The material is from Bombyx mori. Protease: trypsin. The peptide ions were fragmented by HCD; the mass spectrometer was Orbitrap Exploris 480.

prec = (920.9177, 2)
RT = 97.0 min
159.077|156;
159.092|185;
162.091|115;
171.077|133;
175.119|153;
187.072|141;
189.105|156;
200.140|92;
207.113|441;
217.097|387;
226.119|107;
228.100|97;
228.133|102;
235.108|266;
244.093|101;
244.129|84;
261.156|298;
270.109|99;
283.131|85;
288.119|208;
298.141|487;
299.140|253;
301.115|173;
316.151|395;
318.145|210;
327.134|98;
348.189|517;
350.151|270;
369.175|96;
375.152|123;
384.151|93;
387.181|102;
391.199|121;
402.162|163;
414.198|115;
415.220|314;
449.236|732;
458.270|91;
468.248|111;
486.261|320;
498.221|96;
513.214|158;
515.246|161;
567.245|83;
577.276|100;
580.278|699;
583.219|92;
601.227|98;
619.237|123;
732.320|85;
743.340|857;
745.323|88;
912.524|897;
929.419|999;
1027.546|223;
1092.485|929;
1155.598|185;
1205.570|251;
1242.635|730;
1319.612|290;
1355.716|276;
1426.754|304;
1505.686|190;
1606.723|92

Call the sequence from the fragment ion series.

The neutral mass of the precursor (m/z 920.9177, 2+) is 1839.821 Da.

y-ion ladder, read starting at the C-terminus, from H2O plus a proton (19.018):
y2 261.156: +242.138 = a gap that fits E + L/I, or K + N (order open)
y3 348.189: +87.033 = S
y4 449.236: +101.047 = T
y5 580.278: +131.042 = M
y6 743.340: +163.062 = Y
y7 929.419: +186.079 = W
y8 1092.485: +163.066 = Y
y9 1205.570: +113.085 = L/I
y10 1319.612: +114.042 = N
y? 1505.686: +186.074 = a gap that fits W, or A + D, or E + G (order open)
y? 1606.723: +101.037 = T
MH+ exceeds the last y ion by 234.11, corresponding to a gap that fits A + Y, or F + S, or H + P (order open)

That gives {234.11}T{186.074}NLYWYMTS{242.138}; these steps do not settle the rest. L is written for L/I.

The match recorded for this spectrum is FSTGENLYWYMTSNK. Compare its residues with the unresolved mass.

- FS: calculated 234.100, observed 234.11
- GE: calculated 186.064, observed 186.074
- NK: calculated 242.138, observed 242.138
Total: 1839.814 Da calculated, 1839.821 Da from the precursor.

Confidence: near certain
Matched peaks:
159.077 internal TG
159.092 immonium W
187.072 internal GE
200.140 internal NL-CO
207.113 a2
217.097 b2-H2O
228.133 internal NL
235.108 b2
244.093 internal EN
244.129 y2-NH3
261.156 y2
270.109 internal TGE-H2O
288.119 internal TGE
301.115 internal GEN
318.145 b3-H2O
348.189 y3
350.151 internal YW
375.152 internal STGE
391.199 internal NLY
402.162 internal TGEN
414.198 internal GENL
449.236 y4
513.214 internal YWY
577.276 internal NLYW
580.278 y5
619.237 b6-NH3
732.320 b7-NH3
743.340 y6
929.419 y7
1092.485 y8
1205.570 y9
1319.612 y10
1505.686 y12
1606.723 y13